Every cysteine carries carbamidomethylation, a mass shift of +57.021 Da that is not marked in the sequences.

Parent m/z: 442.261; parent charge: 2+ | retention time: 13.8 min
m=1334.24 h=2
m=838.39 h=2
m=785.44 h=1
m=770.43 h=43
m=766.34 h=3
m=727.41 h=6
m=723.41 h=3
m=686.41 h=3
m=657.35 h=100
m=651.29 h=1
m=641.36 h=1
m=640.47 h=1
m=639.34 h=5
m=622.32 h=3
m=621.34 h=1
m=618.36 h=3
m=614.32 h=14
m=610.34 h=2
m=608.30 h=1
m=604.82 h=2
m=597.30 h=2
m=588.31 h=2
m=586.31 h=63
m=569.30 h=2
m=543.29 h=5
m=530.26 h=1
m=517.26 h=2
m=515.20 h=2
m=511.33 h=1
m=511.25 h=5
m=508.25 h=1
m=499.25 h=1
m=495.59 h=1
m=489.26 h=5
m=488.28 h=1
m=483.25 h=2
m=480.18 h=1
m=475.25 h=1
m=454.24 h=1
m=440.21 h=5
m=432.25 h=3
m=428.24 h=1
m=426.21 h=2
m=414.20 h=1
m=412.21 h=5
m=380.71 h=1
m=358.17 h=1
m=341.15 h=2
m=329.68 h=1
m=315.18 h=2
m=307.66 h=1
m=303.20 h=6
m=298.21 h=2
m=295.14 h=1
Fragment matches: {"303.20": "y3 +GVK", "432.25": "y4 +E", "489.26": "y5 +G", "586.31": "y6 +P", "657.35": "y7 +A", "770.43": "y8 +L", "298.21": "b3 +ILA", "639.34": "y7-H2O", "440.21": "int. PGEGV"}
What it could be: {"ILAPGEGVK": "almost certain"}
Formula: C40H70N10O12 | Explained intensity: 70% | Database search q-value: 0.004 | Source protein: Peptidase M24 domain-containing protein (PDIGIT_LOCUS8047, A0A9W4XVT3) | Location: 294-302 | Termini: one end was not made by the enzyme | Order not fixed by the main ion series: G7-K9

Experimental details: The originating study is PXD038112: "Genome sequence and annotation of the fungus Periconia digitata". Source organism: Periconia digitata. Sample details: strain: Y3 (CNCM I-4278); material: mycelium. The digesting enzyme was trypsin. Note that the instrument was timsTOF Pro.